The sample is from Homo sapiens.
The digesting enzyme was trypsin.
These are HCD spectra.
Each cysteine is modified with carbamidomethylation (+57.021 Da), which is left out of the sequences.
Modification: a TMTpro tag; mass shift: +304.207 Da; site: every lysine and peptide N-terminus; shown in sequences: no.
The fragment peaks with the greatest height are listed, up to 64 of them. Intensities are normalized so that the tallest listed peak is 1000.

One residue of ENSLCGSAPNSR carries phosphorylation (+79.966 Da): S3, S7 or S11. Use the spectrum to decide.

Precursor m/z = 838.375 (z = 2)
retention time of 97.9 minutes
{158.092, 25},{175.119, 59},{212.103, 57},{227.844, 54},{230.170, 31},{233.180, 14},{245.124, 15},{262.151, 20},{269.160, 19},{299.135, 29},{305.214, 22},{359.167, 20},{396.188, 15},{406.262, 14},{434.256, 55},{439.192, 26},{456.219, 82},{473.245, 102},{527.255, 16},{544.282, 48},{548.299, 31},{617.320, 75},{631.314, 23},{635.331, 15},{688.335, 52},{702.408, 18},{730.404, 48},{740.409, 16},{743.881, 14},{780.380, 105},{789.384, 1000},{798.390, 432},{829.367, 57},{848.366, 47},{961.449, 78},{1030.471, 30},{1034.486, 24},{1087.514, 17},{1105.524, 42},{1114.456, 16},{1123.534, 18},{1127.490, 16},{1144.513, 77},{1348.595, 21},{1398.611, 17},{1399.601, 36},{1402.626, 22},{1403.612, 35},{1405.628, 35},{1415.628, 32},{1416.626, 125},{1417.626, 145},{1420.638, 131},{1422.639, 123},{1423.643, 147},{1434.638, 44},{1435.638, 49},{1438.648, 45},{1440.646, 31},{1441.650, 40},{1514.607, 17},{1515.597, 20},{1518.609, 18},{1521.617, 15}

Localization to S3 is in line with y7 at 688.335, y8 at 848.366 and y9 at 961.449; localization to S7 is not. Localization to S3 is in line with y4 at 473.245, y7 at 688.335 and y9 at 961.449; localization to S11 is not. The answer is S3, corresponding to ENS(ph)LCGSAPNSR.

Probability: 0.99
Assigned peaks: {"y1": 175.119, "y2": 262.151, "y4": 473.245, "y5": 544.282, "y6": 631.314, "y7": 688.335, "y8": 848.366, "y9": 961.449, "b1": 434.256, "b2": 548.299, "y1-NH3": 158.092, "y2-NH3": 245.124, "y3-NH3": 359.167, "y4-NH3": 456.219, "y5-NH3": 527.255, "y10-H3PO4": 1030.471, "y11-H3PO4": 1144.513, "b3-H3PO4": 617.320, "b4-H3PO4": 730.404, "b7-H3PO4": 1034.486, "b7-H2O": 1114.456, "b8-H3PO4": 1105.524, "a1": 406.262, "prec-H3PO4 2+": 789.384, "prec-H2O 2+": 829.367, "int PN": 212.103, "int PNS": 299.135, "whole tag": 305.214}